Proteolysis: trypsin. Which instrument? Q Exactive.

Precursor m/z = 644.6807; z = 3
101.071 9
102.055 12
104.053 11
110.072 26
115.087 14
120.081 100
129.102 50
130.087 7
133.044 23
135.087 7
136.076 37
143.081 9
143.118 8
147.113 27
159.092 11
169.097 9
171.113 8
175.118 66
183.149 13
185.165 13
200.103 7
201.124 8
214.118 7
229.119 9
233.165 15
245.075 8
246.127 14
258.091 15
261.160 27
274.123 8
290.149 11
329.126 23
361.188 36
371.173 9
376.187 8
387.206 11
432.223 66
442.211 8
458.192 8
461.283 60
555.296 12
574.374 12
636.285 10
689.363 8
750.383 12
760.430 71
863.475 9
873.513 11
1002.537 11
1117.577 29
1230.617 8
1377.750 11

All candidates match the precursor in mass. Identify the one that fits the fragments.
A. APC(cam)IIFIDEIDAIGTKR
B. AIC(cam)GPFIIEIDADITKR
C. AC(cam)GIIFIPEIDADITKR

APC(cam)IIFIDEIDAIGTKR (A). A count of matched b and y ions gives 9 for A, 1 for B and 1 for C.

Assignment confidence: 99%
Assigned peaks:
102.06  imm. E
120.08  imm. F
133.04  imm. C(cam)
143.12  internal-IG-CO
169.10  b2
171.11  internal-IG
175.12  y1
201.12  internal-ID-CO
229.12  internal-ID
233.17  internal-IF-CO
245.08  internal-DE
246.13  internal-C(cam)I-CO
258.09  internal-PC(cam)
261.16  internal-IF
274.12  internal-C(cam)I
329.13  b3
371.17  internal-PC(cam)I
376.19  internal-FID
387.21  internal-C(cam)II
442.21  b4
461.28  y4
555.30  b5
760.43  y7
873.51  y8
1117.58  y10